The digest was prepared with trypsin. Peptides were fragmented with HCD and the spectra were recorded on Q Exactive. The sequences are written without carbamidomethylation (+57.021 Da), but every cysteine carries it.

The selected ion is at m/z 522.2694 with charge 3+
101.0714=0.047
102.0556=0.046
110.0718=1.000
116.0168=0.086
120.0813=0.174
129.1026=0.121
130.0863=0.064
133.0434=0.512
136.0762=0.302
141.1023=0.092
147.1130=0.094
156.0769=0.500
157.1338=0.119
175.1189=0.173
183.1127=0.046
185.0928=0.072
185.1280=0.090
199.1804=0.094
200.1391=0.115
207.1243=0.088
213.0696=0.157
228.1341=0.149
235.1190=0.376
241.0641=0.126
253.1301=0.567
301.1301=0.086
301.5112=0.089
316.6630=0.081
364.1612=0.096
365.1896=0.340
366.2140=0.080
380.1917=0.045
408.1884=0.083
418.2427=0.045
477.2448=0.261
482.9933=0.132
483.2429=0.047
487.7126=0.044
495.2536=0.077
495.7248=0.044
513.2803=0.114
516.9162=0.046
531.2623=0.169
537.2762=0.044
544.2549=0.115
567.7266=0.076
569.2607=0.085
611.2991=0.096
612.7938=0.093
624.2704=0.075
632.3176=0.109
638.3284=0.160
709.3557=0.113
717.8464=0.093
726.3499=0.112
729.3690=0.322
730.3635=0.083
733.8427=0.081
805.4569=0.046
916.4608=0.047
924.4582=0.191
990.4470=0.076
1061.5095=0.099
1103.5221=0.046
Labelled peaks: y1 175.12; y4 537.28; y5 638.33; y6 709.36; y8 924.46; y9 1061.51; y9++ 531.26; y10++ 612.79; y12++ 726.35; b2 228.13; y12-NH3++ 717.85; a2 200.14; Imm-H 110.07; Imm-F 120.08; Imm-Y 136.08
Likeliest peptide: INIYHNTATNTFR (high, 99%)
Modifications: none
Formula: C69H105N21O21
Calculated monoisotopic mass: 1563.7794 Da
Share of listed intensity explained: 32%
Cleavages seen: 9 of 12
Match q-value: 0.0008
Neutral mass: 1563.786 Da